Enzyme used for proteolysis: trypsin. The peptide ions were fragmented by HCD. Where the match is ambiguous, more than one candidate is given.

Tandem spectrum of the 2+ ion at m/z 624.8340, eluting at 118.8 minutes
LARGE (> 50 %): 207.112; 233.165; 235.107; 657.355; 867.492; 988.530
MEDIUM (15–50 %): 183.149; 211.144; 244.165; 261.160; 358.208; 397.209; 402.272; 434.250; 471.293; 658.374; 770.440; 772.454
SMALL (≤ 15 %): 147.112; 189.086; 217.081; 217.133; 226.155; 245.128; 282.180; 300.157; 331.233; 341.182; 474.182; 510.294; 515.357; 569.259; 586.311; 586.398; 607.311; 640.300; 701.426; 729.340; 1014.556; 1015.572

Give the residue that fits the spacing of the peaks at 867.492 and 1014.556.
gap=147.064; residue=phenylalanine (F); residue mass=147.068

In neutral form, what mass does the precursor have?
(m/z − 1.00728) × 2 = 1247.653 Da.

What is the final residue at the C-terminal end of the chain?
K (lysine).

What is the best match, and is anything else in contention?
AYFPLADLNPK (prob. 99%)

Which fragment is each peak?
y1 147.112; internal-PL-CO 183.149; a2 207.112; internal-PL 211.144; internal-FP-CO 217.133; y2-H2O 226.155; b2 235.107; y2 244.165; internal-FP 245.128; internal-PLA 282.180; internal-LAD 300.157; y3-NH3 341.182; y3 358.208; internal-PLAD 397.209; y8^2+ 434.250; y4 471.293; internal-PLADL 510.294; y6 657.355; y7 770.440; y8 867.492; y9 1014.556

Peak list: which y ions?
y1, y2, y3, y4, y6, y7, y8 and y9.

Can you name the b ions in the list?
b2.

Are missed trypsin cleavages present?
No missed sites.